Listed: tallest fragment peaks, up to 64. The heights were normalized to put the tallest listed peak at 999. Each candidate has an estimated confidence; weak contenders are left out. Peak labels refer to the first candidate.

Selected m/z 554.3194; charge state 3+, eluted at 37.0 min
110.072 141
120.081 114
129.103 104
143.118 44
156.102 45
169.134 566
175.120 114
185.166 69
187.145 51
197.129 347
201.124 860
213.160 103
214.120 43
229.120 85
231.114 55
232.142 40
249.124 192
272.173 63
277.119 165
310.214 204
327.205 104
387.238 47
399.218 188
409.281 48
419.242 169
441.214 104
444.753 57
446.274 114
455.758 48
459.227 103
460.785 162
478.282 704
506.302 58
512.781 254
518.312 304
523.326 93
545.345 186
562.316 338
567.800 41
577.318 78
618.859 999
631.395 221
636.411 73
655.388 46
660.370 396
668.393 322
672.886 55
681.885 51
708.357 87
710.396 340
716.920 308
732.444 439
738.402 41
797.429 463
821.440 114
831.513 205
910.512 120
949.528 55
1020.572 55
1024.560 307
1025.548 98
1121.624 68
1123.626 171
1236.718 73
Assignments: immonium H = 110.072; internal PV-28 = 169.134; y1 = 175.120; internal VL-28 = 185.166; internal PV = 197.129; a2 = 201.124; internal VL = 213.160; internal VN = 214.120; b2 = 229.120; y2 = 232.142; internal IPV = 310.214; internal LVN = 327.205; y7(2+) = 399.218; internal PVLV = 409.281; y4 = 446.274; y8(2+) = 455.758; y13(3+) = 478.282; y9(2+) = 512.781; internal PVLVN = 523.326; y5 = 545.345; y10(2+) = 562.316; y11(2+) = 618.859; internal PVLVNI = 636.411; y6 = 660.370; y12(2+) = 668.393; y13(2+) = 716.920; y7 = 797.429; y8 = 910.512; y9 = 1024.560; y10 = 1123.626; y11 = 1236.718
Peptide matches:
1) DIPVLVNIHDVTLGR (confident)
Modified residues: none
Elemental formula: C74H125N21O22
Error: +3.3 ppm
Cleavages seen: 12 of 14
Organism: Nitratidesulfovibrio vulgaris
Likely co-fragmented peptide: EFVTLVFPR (2+, m/z 554.32): y2 = 272.173; b2 = 277.119; y3 = 419.242; y4 = 518.312; y5 = 631.395; y6 = 732.444; y7 = 831.513

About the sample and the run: The study covers Nitratidesulfovibrio vulgaris str. Hildenborough and Methanococcus maripaludis S2. The sample: material: whole cells; medium: CCMA medium, anaerobic, 37 °C; time: stationary phase. Digestion was done with trypsin. For these measurements the instrument was Orbitrap Exploris 480 and fragmentation was done by HCD.